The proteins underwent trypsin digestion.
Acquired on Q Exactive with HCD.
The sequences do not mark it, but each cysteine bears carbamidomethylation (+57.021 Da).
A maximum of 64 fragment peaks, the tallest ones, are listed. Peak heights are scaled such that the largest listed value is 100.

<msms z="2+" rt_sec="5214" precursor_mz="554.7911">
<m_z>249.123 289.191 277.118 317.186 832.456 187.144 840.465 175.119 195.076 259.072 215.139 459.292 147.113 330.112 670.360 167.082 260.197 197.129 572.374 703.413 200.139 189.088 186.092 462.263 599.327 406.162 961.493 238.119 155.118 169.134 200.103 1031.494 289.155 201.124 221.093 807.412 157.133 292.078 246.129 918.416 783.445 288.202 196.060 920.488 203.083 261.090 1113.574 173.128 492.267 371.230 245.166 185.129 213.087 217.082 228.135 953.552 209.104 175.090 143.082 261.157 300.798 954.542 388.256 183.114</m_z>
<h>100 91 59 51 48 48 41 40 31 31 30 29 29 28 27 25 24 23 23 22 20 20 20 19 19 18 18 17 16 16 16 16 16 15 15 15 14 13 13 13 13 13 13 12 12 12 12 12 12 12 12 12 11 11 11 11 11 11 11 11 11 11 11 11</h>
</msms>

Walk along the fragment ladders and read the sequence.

Precursor m/z = 554.7911, charge = 2+, neutral mass = 1107.568 Da.

Series: y; read from: C-terminus; start: water plus a proton (19.018):
y1 147.113: +128.095 = K
y2 260.197: +113.084 = L/I
y3 388.256: +128.059 = Q
y4 459.292: +71.036 = A
y5 572.374: +113.082 = L/I
y6 703.413: +131.039 = M
y7 832.456: +129.043 = E
y8 961.493: +129.037 = E
Final y -> MH+: 147.08 = F

b ladder from the N-terminus, baseline proton = 1.007:
b2 277.118: +276.111 = possibly E + F (order not shown)
b3 406.162: +129.044 = E

The matched peptide reads FEEMIAQIK and has a calculated mass of 1107.563 Da. Telling L from I takes more than these masses.

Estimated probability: 0.99
Peak labels: 147.113 (y(1)); 249.123 (a(2)); 260.197 (y(2)); 277.118 (b(2)); 371.230 (y(3)-NH3); 388.256 (y(3)); 406.162 (b(3)); 459.292 (y(4)); 572.374 (y(5)); 703.413 (y(6)); 832.456 (y(7)); 961.493 (y(8))